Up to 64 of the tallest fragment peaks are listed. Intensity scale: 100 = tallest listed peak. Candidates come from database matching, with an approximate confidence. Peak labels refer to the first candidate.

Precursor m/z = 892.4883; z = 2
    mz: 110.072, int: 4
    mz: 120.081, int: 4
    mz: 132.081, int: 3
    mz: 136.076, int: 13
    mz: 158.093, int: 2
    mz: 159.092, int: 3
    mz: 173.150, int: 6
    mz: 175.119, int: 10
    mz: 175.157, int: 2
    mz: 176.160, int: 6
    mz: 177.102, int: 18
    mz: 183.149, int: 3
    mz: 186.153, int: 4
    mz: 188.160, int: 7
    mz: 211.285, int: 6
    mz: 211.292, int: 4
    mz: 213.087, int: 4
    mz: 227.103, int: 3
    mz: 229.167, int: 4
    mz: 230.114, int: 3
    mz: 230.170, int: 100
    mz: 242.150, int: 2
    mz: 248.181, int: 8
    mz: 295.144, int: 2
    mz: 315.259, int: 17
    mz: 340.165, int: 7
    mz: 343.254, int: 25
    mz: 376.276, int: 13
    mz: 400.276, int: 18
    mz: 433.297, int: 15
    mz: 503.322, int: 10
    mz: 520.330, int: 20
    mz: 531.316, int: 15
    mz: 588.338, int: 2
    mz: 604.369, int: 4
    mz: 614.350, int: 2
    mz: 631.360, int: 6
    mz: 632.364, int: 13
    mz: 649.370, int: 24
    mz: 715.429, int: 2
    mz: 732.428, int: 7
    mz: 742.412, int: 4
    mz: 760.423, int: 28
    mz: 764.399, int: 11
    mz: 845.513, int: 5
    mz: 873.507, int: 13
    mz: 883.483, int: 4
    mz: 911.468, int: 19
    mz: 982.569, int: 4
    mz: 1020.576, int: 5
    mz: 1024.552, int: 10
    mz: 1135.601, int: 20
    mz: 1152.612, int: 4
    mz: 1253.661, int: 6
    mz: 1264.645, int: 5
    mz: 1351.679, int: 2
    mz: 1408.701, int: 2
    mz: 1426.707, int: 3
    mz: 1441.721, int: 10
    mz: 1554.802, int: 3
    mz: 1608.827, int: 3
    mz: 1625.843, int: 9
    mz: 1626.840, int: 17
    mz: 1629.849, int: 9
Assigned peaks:
immonium F 120.081
int TQ 230.114
cleaved tag 230.170
int QI 242.150
a1 315.259
b1 343.254
y1 376.276
b2 400.276
y2 433.297
a3 503.322
y3 520.330
b3 531.316
a4 604.369
b4-H2O 614.350
y4-H2O 631.360
b4 632.364
y4 649.370
a5 732.428
b5-H2O 742.412
b5 760.423
y5 764.399
a6 845.513
b6 873.507
parent-H2O 2+ 883.483
y6 911.468
b7 1020.576
y7 1024.552
b8 1135.601
y8 1152.612
y9 1253.661
b9 1264.645
b10 1351.679
b11 1408.701
y11 1441.721
Proposed sequence: [+229.1629]-LGMTQIFDESGK[+229.1629] 99%
PTMs: a TMT 6/10/11-plex tag on the N-terminus and a TMT 6/10/11-plex tag on K12 | Explained intensity: 72% | Cleavages seen: 11 of 11 | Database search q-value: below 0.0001 | Protein: Large ribosomal subunit protein uL3 (rplC, Q31L07) | Taxon: Synechococcus elongatus | Order taken from the database: none

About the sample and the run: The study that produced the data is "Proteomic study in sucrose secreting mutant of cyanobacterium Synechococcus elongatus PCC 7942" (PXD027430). Sample origin: Synechococcus elongatus PCC 7942 = FACHB-805. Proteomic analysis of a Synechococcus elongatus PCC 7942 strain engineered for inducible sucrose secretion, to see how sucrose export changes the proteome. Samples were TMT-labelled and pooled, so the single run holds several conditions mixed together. Conditions of this sample: strain: PCC 7942. The digestion used trypsin. The experiment used Q Exactive HF as its mass spectrometer.